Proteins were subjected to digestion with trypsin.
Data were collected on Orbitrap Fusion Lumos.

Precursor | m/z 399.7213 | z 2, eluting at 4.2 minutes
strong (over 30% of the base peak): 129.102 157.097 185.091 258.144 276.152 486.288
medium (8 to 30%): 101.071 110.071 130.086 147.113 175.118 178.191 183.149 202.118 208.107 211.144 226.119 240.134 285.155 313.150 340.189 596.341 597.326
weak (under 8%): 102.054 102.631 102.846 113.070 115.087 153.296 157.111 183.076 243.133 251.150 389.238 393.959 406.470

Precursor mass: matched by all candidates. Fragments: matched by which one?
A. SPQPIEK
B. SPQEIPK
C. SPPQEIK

Answer: A

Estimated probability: 95%
Interpreted peaks:
147.11 → y1
276.15 → y2
389.24 → y3
486.29 → y4
185.09 → b2
313.15 → b3
129.10 → y1-H2O
130.09 → y1-NH3
258.14 → y2-H2O
596.34 → y5-H2O
597.33 → y5-NH3
157.10 → a2
285.16 → a3
183.15 → internal-PI-CO
211.14 → internal-PI
226.12 → internal-PQ
243.13 → internal-IE
101.07 → immonium Q
102.05 → immonium E